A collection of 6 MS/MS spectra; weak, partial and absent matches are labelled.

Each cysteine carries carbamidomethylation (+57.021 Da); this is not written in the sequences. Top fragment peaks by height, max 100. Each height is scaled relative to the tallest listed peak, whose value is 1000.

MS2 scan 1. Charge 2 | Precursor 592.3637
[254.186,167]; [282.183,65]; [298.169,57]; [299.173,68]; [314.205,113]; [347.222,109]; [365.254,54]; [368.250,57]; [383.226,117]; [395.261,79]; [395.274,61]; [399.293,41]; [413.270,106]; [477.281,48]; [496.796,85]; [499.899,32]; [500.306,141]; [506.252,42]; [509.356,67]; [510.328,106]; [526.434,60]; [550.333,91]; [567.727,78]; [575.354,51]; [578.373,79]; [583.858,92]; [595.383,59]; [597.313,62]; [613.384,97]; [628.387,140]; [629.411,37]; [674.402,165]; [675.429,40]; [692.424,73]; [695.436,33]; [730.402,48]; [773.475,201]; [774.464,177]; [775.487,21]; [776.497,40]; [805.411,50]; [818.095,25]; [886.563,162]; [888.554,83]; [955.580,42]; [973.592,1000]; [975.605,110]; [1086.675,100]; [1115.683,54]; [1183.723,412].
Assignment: PLSIVTVLVDK (99%)
Fragment matches: 314.205: int LSI; 510.328: b5+; 583.858: prec-NH3++; 674.402: y6+; 773.475: y7+; 886.563: y8+; 955.580: y9-H2O+; 973.592: y9+; 1086.675: y10+; 1183.723: prec+

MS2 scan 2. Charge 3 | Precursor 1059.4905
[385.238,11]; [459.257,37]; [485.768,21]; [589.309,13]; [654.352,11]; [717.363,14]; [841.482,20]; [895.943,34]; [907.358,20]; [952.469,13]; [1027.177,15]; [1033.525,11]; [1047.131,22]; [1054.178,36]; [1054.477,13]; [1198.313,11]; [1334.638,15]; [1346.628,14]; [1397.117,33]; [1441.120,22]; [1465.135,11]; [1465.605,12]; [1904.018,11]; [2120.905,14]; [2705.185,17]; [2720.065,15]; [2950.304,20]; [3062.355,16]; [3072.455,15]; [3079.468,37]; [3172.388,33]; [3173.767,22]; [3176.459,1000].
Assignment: ILASSCCS[Phospho]SNILGSVNVCGFEPDQVKVR (30%) or ILASSCCSS[Phospho]NILGSVNVCGFEPDQVKVR (30%) or ILASS[Phospho]CCSSNILGSVNVCGFEPDQVKVR (20%) or ILAS[Phospho]SCCSSNILGSVNVCGFEPDQVKVR (5%)
The fragments leave the site open.
Fragment matches, assuming the first: 385.238: b4+; 485.768: y8++; 717.363: y12++; 841.482: y7+; 895.943: y16++; 952.469: y17++; 1334.638: y11+; 2705.185: y23+; 2950.304: y26+; 3176.459: prec+

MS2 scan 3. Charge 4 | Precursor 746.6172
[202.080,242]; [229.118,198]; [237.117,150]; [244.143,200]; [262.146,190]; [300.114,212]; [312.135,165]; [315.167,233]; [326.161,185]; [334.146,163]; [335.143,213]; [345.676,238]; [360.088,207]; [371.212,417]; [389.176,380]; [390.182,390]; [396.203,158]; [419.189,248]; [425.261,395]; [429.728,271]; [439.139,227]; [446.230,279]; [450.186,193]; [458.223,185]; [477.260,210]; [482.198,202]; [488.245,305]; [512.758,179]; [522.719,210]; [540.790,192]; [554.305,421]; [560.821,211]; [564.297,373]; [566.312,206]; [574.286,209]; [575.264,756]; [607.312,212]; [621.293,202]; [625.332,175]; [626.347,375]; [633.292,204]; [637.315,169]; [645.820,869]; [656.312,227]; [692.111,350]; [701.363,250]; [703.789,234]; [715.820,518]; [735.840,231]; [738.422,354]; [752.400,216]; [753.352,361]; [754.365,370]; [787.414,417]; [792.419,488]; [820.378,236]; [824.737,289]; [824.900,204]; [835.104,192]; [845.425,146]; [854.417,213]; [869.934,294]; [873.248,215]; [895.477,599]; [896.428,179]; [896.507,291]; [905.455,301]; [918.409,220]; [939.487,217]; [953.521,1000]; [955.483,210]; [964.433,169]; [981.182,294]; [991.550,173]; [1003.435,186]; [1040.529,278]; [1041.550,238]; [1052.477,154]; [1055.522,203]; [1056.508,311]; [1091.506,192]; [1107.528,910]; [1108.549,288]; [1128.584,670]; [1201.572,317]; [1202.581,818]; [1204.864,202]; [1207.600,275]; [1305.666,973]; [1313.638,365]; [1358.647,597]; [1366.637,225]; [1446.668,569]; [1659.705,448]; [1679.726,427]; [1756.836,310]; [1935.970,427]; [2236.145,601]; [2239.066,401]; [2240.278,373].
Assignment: TYSNHPEILFYLNTYSSGSAIAEHLR (90%)
Fragment matches: 334.146: b3-H2O+; 425.261: y3+; 477.260: y9++; 554.305: y4+; 564.297: y11++; 625.332: y5+; 637.315: y12-NH3++; 645.820: y12++; 738.422: y6+; 896.507: y8+; 953.521: y9+; 1040.529: y10+; 1055.522: b9+; 1202.581: b10+

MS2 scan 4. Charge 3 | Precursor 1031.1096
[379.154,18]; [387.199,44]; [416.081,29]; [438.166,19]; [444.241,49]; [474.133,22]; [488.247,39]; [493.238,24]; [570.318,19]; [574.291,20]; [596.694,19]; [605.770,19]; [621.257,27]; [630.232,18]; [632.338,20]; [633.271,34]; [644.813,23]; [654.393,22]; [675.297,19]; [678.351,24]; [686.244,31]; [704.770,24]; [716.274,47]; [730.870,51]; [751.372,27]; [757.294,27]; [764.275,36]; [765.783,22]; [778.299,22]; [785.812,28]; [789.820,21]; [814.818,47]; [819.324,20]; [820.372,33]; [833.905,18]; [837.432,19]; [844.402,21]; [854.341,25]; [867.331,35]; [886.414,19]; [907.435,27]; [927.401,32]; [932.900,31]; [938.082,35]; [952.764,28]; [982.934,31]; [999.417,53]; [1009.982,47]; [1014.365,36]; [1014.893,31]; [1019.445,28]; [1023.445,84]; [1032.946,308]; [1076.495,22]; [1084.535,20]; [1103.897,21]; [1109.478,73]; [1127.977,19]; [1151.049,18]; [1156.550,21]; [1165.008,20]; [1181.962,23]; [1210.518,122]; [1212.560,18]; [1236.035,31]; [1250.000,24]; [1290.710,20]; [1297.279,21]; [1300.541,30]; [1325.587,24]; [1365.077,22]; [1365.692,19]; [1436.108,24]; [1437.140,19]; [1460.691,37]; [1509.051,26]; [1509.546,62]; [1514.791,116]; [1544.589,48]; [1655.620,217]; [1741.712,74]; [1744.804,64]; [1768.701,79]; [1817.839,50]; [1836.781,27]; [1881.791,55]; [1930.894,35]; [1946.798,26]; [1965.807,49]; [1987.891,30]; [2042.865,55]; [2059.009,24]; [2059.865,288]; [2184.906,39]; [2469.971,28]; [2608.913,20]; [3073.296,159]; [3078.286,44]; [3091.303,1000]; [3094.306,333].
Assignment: unassigned

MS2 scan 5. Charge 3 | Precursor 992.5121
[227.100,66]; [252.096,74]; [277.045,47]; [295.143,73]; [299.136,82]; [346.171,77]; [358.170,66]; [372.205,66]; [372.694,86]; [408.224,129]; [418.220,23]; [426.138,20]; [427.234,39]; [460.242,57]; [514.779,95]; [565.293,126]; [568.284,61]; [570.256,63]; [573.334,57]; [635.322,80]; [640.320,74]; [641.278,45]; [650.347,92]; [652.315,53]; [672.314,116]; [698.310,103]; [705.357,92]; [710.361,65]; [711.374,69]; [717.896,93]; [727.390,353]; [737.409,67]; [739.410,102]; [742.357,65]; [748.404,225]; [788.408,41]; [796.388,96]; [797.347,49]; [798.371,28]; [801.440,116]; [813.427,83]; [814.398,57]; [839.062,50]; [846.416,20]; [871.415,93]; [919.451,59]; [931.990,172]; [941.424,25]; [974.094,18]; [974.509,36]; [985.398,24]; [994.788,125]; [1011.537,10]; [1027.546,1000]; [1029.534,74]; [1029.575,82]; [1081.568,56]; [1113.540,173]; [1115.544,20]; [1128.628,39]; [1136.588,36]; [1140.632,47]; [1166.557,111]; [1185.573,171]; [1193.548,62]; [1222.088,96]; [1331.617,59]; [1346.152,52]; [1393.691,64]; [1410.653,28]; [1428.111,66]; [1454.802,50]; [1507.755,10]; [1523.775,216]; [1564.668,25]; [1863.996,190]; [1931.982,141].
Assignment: LEENTAGVGEIAPELPQSIPEVEIPTSR (90%)
Fragment matches: 346.171: y3-NH3+; 565.293: int PELPQ; 573.334: y5+; 641.278: b6-NH3+; 698.310: b7-NH3+; 717.896: y13-H2O++; 796.388: b8-H2O+; 801.440: y7+; 814.398: b8+; 871.415: b9+; 931.990: y17++; 1027.546: y9+; 1081.568: y20++; 1113.540: b11+; 1140.632: y10+; 1166.557: b12-H2O+; 1410.653: b14+; 1523.775: b15+; 1931.982: b19-NH3+

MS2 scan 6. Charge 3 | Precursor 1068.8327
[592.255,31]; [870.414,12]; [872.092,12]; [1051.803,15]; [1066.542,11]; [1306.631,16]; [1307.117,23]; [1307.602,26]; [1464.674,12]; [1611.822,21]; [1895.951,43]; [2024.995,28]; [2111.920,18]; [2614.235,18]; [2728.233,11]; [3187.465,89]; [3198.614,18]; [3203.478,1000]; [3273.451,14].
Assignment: IYAEDPDN[Deamidated]NFMPGAGPLVHLSTPSADMSTR (20%) or IYAEDPDNN[Deamidated]FMPGAGPLVHLSTPSADMSTR (20%) or IYAEDPDNNFMPGAGPLVHLSTPSADMSTR via the M+1 peak (20%)
Fragment matches, assuming the first: 592.255: b5+; 1307.117: y25++; 1464.674: y28++; 1611.822: y15+; 2024.995: y20+; 2728.233: y26+

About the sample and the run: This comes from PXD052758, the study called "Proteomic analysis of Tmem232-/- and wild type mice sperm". Organism of origin: Mus musculus. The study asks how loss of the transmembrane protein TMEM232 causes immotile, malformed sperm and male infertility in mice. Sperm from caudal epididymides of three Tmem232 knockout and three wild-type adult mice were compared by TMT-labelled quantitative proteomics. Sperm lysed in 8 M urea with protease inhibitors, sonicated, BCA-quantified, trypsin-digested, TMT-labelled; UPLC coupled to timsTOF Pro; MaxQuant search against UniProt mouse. Proteins were subjected to digestion with trypsin. Measured on timsTOF Pro. Processing: isotope clusters collapsed and converted to charge 1; other peaks left as measured.